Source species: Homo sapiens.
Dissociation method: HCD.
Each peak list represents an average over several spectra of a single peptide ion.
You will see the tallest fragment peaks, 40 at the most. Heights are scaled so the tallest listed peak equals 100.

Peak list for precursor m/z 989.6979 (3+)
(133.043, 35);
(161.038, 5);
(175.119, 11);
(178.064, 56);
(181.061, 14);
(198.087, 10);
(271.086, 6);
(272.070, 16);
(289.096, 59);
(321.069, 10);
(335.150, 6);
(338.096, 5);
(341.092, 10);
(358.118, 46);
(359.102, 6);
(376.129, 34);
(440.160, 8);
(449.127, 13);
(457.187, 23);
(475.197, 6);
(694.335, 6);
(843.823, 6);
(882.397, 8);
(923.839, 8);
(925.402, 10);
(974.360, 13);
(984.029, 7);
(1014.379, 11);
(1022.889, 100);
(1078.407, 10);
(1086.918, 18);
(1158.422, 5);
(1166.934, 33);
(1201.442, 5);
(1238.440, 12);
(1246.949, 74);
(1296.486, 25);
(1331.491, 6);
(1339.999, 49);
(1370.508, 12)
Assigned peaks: 133.043 -> a(1) | 175.119 -> y(1) | 271.086 -> b(2)-H2O | 272.070 -> b(2)-NH3 | 289.096 -> b(2) | 321.069 -> int(C[Carbamidomethyl]C[Carbamidomethyl]) | 335.150 -> y(2) | 358.118 -> b(3)-H2O | 359.102 -> b(3)-NH3 | 376.129 -> b(3) | 449.127 -> int(C[Carbamidomethyl]C[Carbamidomethyl]Q) | 457.187 -> b(4)-H2O | 475.197 -> b(4) | 843.823 -> y(12)++ | 923.839 -> y(13)++ | 974.360 -> y(14)++ | 984.029 -> precursor-NH3+++ | 1014.379 -> y(15)-NH3++ | 1022.889 -> y(15)++ | 1078.407 -> y(16)-NH3++ | 1086.918 -> y(16)++ | 1158.422 -> y(17)-NH3++ | 1166.934 -> y(17)++ | 1238.440 -> y(18)-NH3++ | 1246.949 -> y(18)++ | 1296.486 -> y(19)++ | 1331.491 -> y(20)-NH3++ | 1339.999 -> y(20)++ | 1370.508 -> y(10)
Shortlist:
* C[Carbamidomethyl]QSVC[Carbamidomethyl]C[Carbamidomethyl]QPTC[Carbamidomethyl]C[Carbamidomethyl]RPQC[Carbamidomethyl]C[Carbamidomethyl]QTTC[Carbamidomethyl]C[Carbamidomethyl]R: near certain, 99%
Modifications: carbamidomethylation on C1, carbamidomethylation on C5, carbamidomethylation on C6, carbamidomethylation on C10, carbamidomethylation on C11, carbamidomethylation on C15, carbamidomethylation on C16, carbamidomethylation on C20 and carbamidomethylation on C21
Share of listed intensity explained: 83%
From protein: Keratin-associated protein 4-4 (KRTAP4-4, Q9BYR3)
Protein's organism: Homo sapiens
Stretches of unproven order: C1-Q2, C11-R12, P13-C20